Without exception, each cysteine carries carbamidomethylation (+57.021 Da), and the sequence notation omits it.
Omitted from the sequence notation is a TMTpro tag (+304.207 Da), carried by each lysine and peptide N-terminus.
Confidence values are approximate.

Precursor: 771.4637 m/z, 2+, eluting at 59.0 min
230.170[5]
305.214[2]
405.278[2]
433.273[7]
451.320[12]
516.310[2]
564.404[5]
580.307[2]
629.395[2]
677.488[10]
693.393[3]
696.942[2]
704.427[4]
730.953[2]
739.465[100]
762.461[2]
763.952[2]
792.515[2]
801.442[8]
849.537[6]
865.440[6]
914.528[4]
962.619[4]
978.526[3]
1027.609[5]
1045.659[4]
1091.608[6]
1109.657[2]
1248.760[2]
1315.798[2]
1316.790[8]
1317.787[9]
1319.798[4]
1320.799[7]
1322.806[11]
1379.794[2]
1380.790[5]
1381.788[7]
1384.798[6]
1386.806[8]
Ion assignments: [(305.214, "cleaved tag"), (405.278, "a1+"), (433.273, "b1+"), (451.320, "y1+"), (516.310, "b2-CH4SO+"), (564.404, "y2+"), (580.307, "b2+"), (629.395, "b3-CH4SO+"), (677.488, "y3+"), (693.393, "b3+"), (739.465, "precursor-CH4SO++"), (762.461, "precursor-H2O++"), (792.515, "y4+"), (801.442, "b5-CH4SO+"), (849.537, "y5+"), (865.440, "b5+"), (914.528, "b6-CH4SO+"), (962.619, "y6+"), (978.526, "b6+"), (1027.609, "b7-CH4SO+"), (1045.659, "y7-CH4SO+"), (1091.608, "b7+"), (1109.657, "y7+")]
Top candidate: QM[Oxidation]LGDLIK
Match probability: 99%
Mods: oxidation on M2 | Intensity explained: 70% | Neutral mass: 1540.913 Da | Termini: one end was not made by the enzyme | Order taken from the database: none

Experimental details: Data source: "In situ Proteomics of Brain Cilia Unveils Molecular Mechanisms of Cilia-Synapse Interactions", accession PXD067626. The biological source of the sample is Mus musculus. Proximity biotinylation with an Arl13b-TurboID knock-in mouse was used to map the proteome of primary cilia in brain and compare it with kidney cilia. Streptavidin-enriched biotinylated proteins from TurboID and control tissues were quantified by multiplexed TMTpro proteomics after high-pH fractionation. Sample conditions: extract: streptavidin-enriched biotinylated proteins; fraction: fraction 9. Cleaved with trypsin. Which fragmentation method? HCD.